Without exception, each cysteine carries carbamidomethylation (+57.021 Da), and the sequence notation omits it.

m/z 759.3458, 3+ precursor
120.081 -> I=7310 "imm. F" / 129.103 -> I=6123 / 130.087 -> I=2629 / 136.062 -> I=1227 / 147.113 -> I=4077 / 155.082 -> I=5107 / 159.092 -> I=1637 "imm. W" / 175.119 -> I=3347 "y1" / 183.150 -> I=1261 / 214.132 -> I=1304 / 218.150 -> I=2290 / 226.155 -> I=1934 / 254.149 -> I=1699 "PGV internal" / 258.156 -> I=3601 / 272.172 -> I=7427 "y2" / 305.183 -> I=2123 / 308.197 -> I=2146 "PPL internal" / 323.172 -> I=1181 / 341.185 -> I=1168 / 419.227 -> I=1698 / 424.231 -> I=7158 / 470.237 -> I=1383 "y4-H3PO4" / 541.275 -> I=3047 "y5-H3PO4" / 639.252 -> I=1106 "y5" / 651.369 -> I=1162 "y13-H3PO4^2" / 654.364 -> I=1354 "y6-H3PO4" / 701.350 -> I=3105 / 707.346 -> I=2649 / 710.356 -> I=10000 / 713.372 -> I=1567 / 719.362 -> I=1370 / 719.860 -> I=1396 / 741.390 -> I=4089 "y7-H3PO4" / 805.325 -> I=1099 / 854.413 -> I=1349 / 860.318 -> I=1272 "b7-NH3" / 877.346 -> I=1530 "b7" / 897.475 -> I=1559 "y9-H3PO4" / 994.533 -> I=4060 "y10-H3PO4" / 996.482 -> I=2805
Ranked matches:
1) FEWNDNAPPLPGVSLAES[Phospho]PR, good
Mods: phosphorylation on S18; Elemental formula: C99H147N26O34P; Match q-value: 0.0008; Organism: Neurospora crassa; Observed mass: 2275.016 Da; Order taken from the database: F1-A7, P8-L15, A16-S18

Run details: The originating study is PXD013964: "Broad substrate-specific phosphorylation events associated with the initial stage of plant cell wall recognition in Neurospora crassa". The specimen is from Neurospora crassa. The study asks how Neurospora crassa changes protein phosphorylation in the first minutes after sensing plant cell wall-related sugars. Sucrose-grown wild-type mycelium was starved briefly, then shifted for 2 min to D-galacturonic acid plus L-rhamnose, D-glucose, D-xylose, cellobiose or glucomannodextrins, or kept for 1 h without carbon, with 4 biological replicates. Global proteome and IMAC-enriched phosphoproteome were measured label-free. Protein cleavage by trypsin. Instrument | Q Exactive.